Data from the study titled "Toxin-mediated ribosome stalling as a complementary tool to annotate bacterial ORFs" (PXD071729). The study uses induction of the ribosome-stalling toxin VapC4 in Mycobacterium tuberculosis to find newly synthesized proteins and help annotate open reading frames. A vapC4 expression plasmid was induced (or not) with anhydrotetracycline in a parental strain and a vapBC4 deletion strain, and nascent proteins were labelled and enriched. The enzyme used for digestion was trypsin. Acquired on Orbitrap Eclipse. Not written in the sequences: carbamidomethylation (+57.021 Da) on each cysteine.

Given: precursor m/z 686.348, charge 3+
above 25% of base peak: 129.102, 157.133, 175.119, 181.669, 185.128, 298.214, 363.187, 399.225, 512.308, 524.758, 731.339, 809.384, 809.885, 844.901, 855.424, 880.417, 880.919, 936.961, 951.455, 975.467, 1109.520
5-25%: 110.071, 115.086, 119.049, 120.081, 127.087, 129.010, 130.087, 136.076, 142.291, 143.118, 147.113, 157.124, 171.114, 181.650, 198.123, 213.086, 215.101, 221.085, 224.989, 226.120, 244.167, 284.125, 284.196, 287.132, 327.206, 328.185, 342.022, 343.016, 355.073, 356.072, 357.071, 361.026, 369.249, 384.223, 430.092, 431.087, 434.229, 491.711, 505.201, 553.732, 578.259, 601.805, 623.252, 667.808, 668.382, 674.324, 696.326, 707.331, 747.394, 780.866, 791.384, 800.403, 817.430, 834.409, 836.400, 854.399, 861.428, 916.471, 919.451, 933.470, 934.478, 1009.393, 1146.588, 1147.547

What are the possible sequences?
1) ALIAAGVAGSHW[Trp->Kynurenin]EDQLASEK | fairly confident

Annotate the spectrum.
880.919 -> y17(2+) isotope; 844.901 -> y16(2+); 880.417 -> y17(2+); 157.133 -> a2; 185.128 -> b2; 809.885 -> y15(2+) isotope; 936.961 -> y18(2+); 731.339 -> y13(2+); 809.384 -> y15(2+); 1109.520 -> y9; 129.102 -> y1-18; 298.214 -> b3; 363.187 -> y3; 780.866 -> y14(2+); 919.451 -> y8; 434.229 -> y4; 147.113 -> y1; 836.400 -> y16-17(2+); 130.087 -> y1-17; 369.249 -> b4; 110.071 -> imm(H)

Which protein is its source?
Isocitrate lyase (icl, P9WKK7), residues 170 to 189.

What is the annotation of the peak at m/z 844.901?
You are looking at y16(2+) at m/z 844.901, which corresponds to the last 16 residues (AGVAGSHWEDQLASEK), charge 2+.